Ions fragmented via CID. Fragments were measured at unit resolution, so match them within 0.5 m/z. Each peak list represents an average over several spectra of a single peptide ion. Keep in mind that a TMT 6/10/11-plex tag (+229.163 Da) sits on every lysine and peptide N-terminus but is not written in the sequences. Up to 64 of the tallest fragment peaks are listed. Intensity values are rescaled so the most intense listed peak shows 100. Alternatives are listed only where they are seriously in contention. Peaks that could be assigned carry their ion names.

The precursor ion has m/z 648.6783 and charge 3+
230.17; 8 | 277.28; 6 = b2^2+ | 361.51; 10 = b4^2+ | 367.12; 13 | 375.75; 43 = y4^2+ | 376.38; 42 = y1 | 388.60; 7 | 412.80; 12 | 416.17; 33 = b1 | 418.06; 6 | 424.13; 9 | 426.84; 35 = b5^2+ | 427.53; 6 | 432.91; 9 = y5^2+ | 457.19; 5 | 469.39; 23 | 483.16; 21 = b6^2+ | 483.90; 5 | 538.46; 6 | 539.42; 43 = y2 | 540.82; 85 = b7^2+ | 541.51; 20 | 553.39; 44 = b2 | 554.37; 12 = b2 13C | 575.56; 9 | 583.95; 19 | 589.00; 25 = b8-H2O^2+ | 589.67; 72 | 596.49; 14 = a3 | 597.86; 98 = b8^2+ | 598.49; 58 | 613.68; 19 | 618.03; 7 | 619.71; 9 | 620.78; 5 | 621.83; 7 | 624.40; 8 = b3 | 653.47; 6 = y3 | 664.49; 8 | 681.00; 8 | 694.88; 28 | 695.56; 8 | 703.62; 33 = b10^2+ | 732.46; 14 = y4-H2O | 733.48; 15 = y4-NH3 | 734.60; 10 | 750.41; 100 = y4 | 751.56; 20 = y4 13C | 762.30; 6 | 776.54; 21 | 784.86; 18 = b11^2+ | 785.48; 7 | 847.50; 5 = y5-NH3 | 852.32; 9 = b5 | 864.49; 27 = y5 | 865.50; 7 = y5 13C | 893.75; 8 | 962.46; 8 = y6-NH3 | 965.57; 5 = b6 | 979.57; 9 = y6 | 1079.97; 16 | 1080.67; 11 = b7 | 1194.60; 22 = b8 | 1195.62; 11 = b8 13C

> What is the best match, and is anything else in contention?
WHAPMIDNPNYK (99%)

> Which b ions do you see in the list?
b1, b2, b3, b4, b5, b6, b7, b8, b10 and b11.

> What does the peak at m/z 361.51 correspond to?
That's b4^2+ at m/z 361.51, in other words the first 4 residues (WHAP), charge 2+.